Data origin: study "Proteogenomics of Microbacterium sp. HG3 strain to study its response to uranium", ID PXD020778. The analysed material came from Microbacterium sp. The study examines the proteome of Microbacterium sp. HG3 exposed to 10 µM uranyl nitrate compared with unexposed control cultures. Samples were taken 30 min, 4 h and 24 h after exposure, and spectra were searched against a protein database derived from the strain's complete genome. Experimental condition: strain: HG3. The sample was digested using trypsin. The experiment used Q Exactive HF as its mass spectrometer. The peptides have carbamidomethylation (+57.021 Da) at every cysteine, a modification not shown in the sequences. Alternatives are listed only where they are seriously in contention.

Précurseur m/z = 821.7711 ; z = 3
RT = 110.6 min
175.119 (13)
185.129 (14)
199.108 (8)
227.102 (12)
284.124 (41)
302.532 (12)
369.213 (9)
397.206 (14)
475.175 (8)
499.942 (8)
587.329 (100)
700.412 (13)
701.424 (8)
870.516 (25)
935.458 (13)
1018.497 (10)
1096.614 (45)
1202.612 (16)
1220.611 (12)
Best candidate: ALAGGEDHALLATFPEGLLPPAFR
Match confidence: 0.60
Other candidates: AIAGGEDHALLATFPEGLLPPAFR (confidence 0.25)
Leucine and isoleucine cannot be told apart here.
Fragment assignments for the leading candidate: y1+ (175.119) | y5+ (587.329) | y6+ (700.412) | y8+ (870.516) | y10+ (1096.614) | b2+ (185.129) | b10+ (935.458) | b13+ (1220.611) | b13-H2O+ (1202.612) | internal PE-CO (199.108) | internal PE (227.102) | internal PEG (284.124) | internal PEGL (397.206)